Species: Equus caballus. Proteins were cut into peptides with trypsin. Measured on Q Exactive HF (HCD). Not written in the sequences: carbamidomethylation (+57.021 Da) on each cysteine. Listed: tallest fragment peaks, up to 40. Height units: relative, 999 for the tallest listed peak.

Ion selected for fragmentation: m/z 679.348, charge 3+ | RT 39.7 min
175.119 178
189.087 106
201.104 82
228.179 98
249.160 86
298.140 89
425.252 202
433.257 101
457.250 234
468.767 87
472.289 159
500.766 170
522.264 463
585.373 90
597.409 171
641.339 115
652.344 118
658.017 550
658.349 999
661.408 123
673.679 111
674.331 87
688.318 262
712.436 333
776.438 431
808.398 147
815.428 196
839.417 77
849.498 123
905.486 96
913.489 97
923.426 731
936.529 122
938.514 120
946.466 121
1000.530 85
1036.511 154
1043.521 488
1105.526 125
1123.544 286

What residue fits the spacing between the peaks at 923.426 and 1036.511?
Measured gap 113.085 versus residue mass 113.084: a match to leucine or isoleucine (L/I).

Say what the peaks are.
175.119: y1
249.160: a2
425.252: y7-CH4SO 2+
433.257: b3
457.250: y7 2+
468.767: y8-CH4SO 2+
500.766: y8 2+
597.409: y5-CH4SO
658.017: precursor-CH4SO 3+
658.349: precursor-CH4SO 3+ isotope
661.408: y5
673.679: precursor-NH3 3+
688.318: b11 2+
712.436: y6-CH4SO
776.438: y6
808.398: b6
849.498: y7-CH4SO
913.489: y7
923.426: b7
936.529: y8-CH4SO
1000.530: y8
1036.511: b8
1105.526: b9-H2O
1123.544: b9

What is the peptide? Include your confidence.
YLRPYDDISHDLM[Oxidation]LLR - 0.99
Further peaks fit a co-eluting peptide: DSIPMDDIPSLR/2 at m/z 679.83, with y4 472.289, y5 585.373, y7 815.428, y8 946.466, y9 1043.521